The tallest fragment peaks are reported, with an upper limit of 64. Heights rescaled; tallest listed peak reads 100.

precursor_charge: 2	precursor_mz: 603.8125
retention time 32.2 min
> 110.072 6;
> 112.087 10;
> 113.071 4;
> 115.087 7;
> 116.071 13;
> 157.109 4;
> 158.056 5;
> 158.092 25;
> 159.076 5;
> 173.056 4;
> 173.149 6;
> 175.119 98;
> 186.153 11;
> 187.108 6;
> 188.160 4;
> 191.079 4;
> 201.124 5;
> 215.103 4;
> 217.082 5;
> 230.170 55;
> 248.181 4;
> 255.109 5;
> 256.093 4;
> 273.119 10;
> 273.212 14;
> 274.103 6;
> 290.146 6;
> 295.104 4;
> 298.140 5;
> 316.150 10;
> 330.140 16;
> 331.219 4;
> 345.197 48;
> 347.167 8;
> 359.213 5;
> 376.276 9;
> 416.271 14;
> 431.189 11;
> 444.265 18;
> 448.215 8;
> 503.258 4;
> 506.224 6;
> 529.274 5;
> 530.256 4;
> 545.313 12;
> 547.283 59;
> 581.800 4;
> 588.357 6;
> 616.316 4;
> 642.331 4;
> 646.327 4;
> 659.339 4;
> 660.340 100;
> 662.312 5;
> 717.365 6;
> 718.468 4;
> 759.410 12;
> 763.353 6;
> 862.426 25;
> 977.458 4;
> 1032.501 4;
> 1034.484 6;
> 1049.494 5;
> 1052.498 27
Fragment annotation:
b4: 660.340
y1: 175.119
y5: 547.283
intact tag: 230.170
b1: 345.197
y8: 862.426
y1-NH3: 158.092
b2: 444.265
y3-NH3: 330.140
a2: 416.271
b5: 759.410
b3: 545.313
y4-NH3: 431.189
y2-NH3: 273.119
imm. R-NH3: 112.087
internal VTD: 316.150
y4: 448.215
y3: 347.167
y7: 763.353
y2: 290.146
internal TGD: 274.103
internal DV-CO: 187.108
internal VTD-H2O: 298.140
internal TG: 159.076
y5-H2O: 529.274
y6: 662.312
internal VT: 201.124
internal TD: 217.082
y1-H2O: 157.109
y5-NH3: 530.256
b4-H2O: 642.331
b8: 1032.501
internal DV: 215.103
internal GD: 173.056
internal TGD-H2O: 256.093
Interpretation: [+229.1629]-DVTDVTGDR
Posterior probability: 0.99
Modifications: a TMT 6/10/11-plex tag on the N-terminus
Precursor error: +1.1 ppm
Share of listed intensity explained: 77%
Backbone bonds with an ion: 8 of 8
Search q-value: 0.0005
Precursor neutral mass: 1205.610 Da
Residues the ladder does not order: none

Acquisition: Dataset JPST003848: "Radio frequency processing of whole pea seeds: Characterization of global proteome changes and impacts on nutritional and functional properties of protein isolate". Sample: Lathyrus oleraceus subsp. oleraceus. Recorded for this sample: material: seed protein isolate. The peptides come from proteins digested with trypsin. Data were collected with HCD fragmentation on Q Exactive.